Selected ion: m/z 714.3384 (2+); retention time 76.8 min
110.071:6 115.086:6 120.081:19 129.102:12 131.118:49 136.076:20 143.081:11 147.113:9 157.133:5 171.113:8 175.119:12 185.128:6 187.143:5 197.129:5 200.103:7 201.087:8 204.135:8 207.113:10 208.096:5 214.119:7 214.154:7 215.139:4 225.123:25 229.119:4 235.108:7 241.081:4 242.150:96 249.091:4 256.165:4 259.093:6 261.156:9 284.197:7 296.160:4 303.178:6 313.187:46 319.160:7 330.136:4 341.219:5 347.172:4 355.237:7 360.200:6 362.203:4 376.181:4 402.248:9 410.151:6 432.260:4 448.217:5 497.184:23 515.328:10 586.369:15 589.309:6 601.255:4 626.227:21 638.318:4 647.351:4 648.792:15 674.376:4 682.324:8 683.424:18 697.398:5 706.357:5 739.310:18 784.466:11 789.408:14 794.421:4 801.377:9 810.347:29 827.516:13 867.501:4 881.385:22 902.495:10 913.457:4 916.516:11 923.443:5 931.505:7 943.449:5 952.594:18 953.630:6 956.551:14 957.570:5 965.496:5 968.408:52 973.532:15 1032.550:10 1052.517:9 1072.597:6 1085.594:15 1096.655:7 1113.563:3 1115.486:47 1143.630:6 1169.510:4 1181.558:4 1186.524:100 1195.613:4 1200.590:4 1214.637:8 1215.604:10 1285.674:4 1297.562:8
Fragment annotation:
m/z 147.113: y1
m/z 261.156: y2
m/z 410.151: y3
m/z 497.184: y4
m/z 626.227: y5
m/z 739.310: y6
m/z 810.347: y7
m/z 881.385: y8
m/z 1115.486: y10
m/z 1186.524: y11
m/z 242.150: b2
m/z 313.187: b3
m/z 129.102: y1-H2O
m/z 1297.562: y12-NH3
m/z 648.792: y12-H2O²⁺
m/z 225.123: b2-NH3
m/z 296.160: b3-NH3
m/z 214.154: a2
m/z 157.133: int AI-CO
m/z 185.128: int AI
m/z 200.103: int QA
m/z 207.113: int FS-CO
m/z 235.108: int FS
m/z 256.165: int AAI
m/z 347.172: int QAF
m/z 120.081: imm(F)
Sequences that fit:
1. LQAFSAAIESC(mmts)NK, probability 99%
Chemical formula: C60H98N16O20S2
Intensity explained: 47%
Cleavages seen: 10 of 12
Source protein: Peptidyl-prolyl cis-trans isomerase FKBP4 (Fkbp4, Q9QVC8)
Location: 332-344
Species: Rattus norvegicus
Observed mass: 1426.662 Da
Probable second peptide in the scan: AAAEEELQALVQR/2 at m/z 714.38, with b2 143.081, y1 175.119, b3 214.119, y2 303.178, y3 402.248, y4 515.328, y5 586.369, y8 956.551, y9 1085.594, y10 1214.637, y11 1285.674

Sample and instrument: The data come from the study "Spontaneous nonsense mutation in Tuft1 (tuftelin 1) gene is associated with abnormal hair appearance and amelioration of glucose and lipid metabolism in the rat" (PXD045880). The sample under study is from Rattus norvegicus. Experimental condition: strain: BXH6 recombinant inbred; material: liver; genotype: Tuft1 nonsense mutant. Peptides were produced with trypsin as the protease. Spectra were recorded on Orbitrap Exploris 480 using HCD fragmentation.